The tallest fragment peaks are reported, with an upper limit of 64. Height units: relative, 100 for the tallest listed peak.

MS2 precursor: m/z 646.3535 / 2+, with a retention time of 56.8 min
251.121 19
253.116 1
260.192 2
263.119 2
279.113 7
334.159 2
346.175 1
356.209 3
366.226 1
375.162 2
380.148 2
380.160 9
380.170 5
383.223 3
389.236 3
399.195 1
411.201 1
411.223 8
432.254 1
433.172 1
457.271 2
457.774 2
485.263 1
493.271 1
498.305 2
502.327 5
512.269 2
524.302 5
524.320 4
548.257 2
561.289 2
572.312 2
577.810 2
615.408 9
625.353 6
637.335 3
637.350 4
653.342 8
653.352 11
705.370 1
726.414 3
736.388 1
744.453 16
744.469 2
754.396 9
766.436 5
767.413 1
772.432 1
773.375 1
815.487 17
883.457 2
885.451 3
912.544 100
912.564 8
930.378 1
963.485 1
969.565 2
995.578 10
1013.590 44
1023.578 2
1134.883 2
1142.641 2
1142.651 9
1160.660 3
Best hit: MFTPAELLEIK, almost certain
Modifications: none; Elemental formula: C60H98N12O17S; Calculated mass: 1290.6894 Da; Precursor mass error: +2.4 ppm; Explained intensity: 70%; Bond coverage: 9 of 10; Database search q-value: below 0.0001; Residues whose order the peaks leave open: I10-K11
Fragment ions:
251.121 19 a2
253.116 1 none
260.192 2 y2
263.119 2 none
279.113 7 b2
334.159 2 none
346.175 1 int FTP
356.209 3 none
366.226 1 none
375.162 2 none
380.148 2 none
380.160 9 b3
380.170 5 none
383.223 3 none
389.236 3 y3
399.195 1 none
411.201 1 none
411.223 8 int PAEL
432.254 1 none
433.172 1 none
457.271 2 none
457.774 2 none
485.263 1 int ELLE
493.271 1 none
498.305 2 none
502.327 5 y4
512.269 2 none
524.302 5 none
524.320 4 none
548.257 2 b5
561.289 2 none
572.312 2 y10-NH3++
577.810 2 none
615.408 9 y5
625.353 6 none
637.335 3 none
637.350 4 parent-H2O++
653.342 8 none
653.352 11 int PAELLE
705.370 1 none
726.414 3 none
736.388 1 none
744.453 16 y6
744.469 2 none
754.396 9 none
766.436 5 none
767.413 1 none
772.432 1 none
773.375 1 none
815.487 17 y7
883.457 2 none
885.451 3 b8-H2O
912.544 100 y8
912.564 8 none
930.378 1 none
963.485 1 none
969.565 2 none
995.578 10 y9-H2O
1013.590 44 y9
1023.578 2 none
1134.883 2 none
1142.641 2 y10-H2O
1142.651 9 none
1160.660 3 y10

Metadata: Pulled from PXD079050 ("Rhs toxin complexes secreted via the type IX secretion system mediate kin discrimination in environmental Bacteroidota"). The sample is from Chryseobacterium nematophagum. Sample conditions: material: culture supernatant (secreted proteins); time: overnight culture; extract: TCA precipitation. Protease for the digest: trypsin. The measurements were made on timsTOF HT.